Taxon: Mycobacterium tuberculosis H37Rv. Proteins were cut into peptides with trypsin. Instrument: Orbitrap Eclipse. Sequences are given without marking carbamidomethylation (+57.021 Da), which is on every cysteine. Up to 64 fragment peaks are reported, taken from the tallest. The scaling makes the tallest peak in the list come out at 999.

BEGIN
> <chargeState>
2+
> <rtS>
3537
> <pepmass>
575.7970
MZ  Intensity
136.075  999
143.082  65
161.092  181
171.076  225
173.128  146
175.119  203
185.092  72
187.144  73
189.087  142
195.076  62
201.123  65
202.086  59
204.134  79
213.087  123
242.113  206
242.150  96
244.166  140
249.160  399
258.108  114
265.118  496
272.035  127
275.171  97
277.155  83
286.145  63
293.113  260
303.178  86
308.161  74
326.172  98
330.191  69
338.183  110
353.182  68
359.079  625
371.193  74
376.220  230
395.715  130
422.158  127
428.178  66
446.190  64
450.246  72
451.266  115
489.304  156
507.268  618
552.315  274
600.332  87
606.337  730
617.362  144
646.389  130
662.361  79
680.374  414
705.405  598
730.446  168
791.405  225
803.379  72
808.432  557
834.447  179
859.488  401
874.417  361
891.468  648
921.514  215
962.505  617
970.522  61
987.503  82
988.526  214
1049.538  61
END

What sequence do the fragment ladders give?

For precursor m/z 575.7970 and charge 2+: neutral mass 1149.579 Da.

Reading from the C-terminal end, the y series starts at water plus a proton (19.018):
y1 175.119: +156.101 = R
y? 303.178: +128.059 = a gap that could be Q, or A + G
y? 450.246: +147.068 = F
y? 507.268: +57.022 = G
y? 606.337: +99.069 = V
y? 705.405: +99.068 = V
y? 834.447: +129.042 = E
y? 891.468: +57.021 = G
y? 962.505: +71.037 = A
y? 1049.538: +87.033 = S
Taking the last y ion from MH+ leaves 101.05 = T

Beginning at a proton (1.007), read the b ions from the N-terminus:
b2 189.087: +188.080 = a gap that could be G + M, or S + T
b? 446.190: +257.103 = a gap that could be A + W, or C(+57.02) + P, or E + Q

These singly charged ions give only part of the sequence: TSAGEVVGF<128.059>R.

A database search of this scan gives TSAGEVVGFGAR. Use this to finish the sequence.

128.059 Da is GA, whose residues add up to 128.059.
The whole peptide comes to 1149.578 Da, against 1149.579 measured.

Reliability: 0.99
Ions assigned: 161.09 = a2, 171.08 = b2-H2O, 175.12 = y1, 189.09 = b2, 242.11 = b3-H2O, 258.11 = internal-AGE, 303.18 = y3, 428.18 = b5-H2O, 446.19 = b5, 450.25 = y4, 507.27 = y5, 606.34 = y6, 705.41 = y7, 834.45 = y8, 891.47 = y9, 962.51 = y10, 1049.54 = y11
Looks chimeric with: ETIQQTLYR (2+, m/z 576.31): 338.18 = y2, 451.27 = y3, 552.32 = y4, 680.37 = y5, 808.43 = y6, 921.51 = y7